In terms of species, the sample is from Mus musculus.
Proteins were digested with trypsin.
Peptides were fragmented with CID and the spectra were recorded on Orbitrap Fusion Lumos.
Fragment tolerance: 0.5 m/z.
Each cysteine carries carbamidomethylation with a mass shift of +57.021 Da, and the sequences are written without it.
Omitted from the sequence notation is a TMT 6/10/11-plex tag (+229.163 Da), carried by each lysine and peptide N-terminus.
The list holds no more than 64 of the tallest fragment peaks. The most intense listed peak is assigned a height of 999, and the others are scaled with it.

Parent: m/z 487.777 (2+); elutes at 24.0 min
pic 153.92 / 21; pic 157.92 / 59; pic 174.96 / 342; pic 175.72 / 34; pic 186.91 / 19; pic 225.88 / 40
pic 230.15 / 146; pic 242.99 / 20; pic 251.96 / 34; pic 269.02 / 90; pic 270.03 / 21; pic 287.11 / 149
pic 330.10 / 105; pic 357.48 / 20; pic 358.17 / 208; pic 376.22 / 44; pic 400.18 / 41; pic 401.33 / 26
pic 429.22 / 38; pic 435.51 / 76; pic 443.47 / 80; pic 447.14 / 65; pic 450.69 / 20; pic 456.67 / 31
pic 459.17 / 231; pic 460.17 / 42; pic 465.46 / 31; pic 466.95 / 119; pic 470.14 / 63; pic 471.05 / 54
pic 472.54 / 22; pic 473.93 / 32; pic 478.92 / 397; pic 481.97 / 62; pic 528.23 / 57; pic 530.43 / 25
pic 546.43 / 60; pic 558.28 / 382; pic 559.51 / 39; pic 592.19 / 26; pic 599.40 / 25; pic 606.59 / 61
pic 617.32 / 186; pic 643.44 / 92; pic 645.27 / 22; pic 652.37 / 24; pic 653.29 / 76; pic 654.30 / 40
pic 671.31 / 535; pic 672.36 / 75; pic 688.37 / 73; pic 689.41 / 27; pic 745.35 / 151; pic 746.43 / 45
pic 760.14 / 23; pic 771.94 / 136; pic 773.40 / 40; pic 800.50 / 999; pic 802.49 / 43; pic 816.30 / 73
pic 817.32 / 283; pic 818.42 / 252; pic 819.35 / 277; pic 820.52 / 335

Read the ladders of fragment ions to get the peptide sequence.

The 2+ precursor ion, m/z 487.777, has neutral mass 973.539 Da.

y-ion ladder, read starting at the C-terminus, from H2O plus a proton (19.018):
y1 174.96: +155.94 = R
y? 617.32: +442.36 = residues not identified by this step
y? 688.37: +71.05 = A
From the final y ion to the whole peptide (MH+): 286.18 = G with the terminal +229.16

b-ion ladder, read starting at the N-terminus, from a single proton (1.007):
b1 287.11: +286.10 = G with the terminal +229.16
b2 358.17: +71.06 = A
b4 558.28: +200.11 = a gap that may be A + E, or L/I + S, or T + V (this step gives no order)
b5 671.31: +113.03 = L/I
b6 800.50: +129.19 = E
Spacing between the final b ion and MH+ minus water: 156.04 = R

So far the sequence reads GA{200.11}LER, with masses in place of the unread parts. Each L may be isoleucine.

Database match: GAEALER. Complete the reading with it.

EA weighs 200.080, for the gap of 200.11.
Peptide mass: 973.540 Da (calculated).

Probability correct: 95%
Annotation: [(800.50, "b6"), (671.31, "b5"), (478.92, "p-H2O++"), (558.28, "b4"), (174.96, "y1"), (459.17, "a3"), (358.17, "b2"), (617.32, "y5"), (287.11, "b1"), (330.10, "a2"), (653.29, "b5-H2O"), (672.36, "b5 iso1"), (688.37, "y6"), (400.18, "y3-NH3"), (654.30, "b5-H2O iso1"), (689.41, "y6 iso1")]